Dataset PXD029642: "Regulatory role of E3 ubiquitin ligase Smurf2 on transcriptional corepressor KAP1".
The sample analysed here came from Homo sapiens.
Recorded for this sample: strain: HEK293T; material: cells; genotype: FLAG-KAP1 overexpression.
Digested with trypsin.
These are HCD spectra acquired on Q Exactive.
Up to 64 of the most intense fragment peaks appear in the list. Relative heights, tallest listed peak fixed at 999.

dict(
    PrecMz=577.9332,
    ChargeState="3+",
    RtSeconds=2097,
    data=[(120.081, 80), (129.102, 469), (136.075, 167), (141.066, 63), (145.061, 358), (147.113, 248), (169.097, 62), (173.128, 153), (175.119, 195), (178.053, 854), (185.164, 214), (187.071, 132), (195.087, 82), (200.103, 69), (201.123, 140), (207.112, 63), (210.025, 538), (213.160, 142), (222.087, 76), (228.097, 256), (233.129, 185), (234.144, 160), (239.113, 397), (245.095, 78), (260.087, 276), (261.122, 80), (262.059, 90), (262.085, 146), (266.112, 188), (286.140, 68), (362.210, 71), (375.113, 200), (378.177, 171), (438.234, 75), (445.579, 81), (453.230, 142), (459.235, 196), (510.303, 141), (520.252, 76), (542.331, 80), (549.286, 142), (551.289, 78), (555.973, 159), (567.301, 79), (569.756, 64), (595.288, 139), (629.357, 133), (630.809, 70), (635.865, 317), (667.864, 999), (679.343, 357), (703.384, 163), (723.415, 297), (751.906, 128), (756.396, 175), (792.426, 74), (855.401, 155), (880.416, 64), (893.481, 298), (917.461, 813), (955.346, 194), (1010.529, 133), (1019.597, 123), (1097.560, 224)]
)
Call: SGDDPYSSAEPHVSGVK
Estimated probability: 0.99
Lower-ranked matches: -
Chemical formula: C73H110N20O29 | Precursor error: +1.7 ppm | Cleavages seen: 8 of 16 | Protein's organism: Homo sapiens | Neutral mass: 1730.778 Da | Specificity: one end was not made by the enzyme | Order not fixed by the main ion series: S1-G2, S8-E10, P11-V16
Ion assignments: 129.102 y1-H2O; 145.061 b2; 679.343 y13 2+; 723.415 y7; 260.087 b3; 147.113 y1; 1097.560 y11; 375.113 b4; 136.075 imm Y; 549.286 y11 2+; 1010.529 y10; 362.210 y7 2+; 630.809 y12 2+